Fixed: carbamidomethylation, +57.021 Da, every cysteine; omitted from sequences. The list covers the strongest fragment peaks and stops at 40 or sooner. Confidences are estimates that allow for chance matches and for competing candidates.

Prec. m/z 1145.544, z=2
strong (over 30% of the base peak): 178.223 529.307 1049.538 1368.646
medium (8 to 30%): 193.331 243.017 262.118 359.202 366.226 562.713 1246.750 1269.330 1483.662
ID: FGGFLDGIDGFDPEFFGISPR
Confidence: strong
Alternatives: none found
Modified residues: none
Monoisotopic mass: 2289.0742 Da
Matched intensity: 47%
Cleavages seen: 5 of 20
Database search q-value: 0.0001
Measured neutral mass: 2289.073 Da
Residues whose order the peaks leave open: F1-G3, F4-D9, G10-D12, P13-F16, G17-I18, S19-R21
Matched peaks: 262.118: b3, 359.202: y3, 529.307: y5, 1049.538: y9, 1368.646: y12

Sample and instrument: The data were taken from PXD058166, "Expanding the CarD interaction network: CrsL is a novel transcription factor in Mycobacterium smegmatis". Source species: Mycolicibacterium smegmatis. The digest was prepared with trypsin. Fragment spectra were generated by HCD and measured on Orbitrap Fusion Lumos.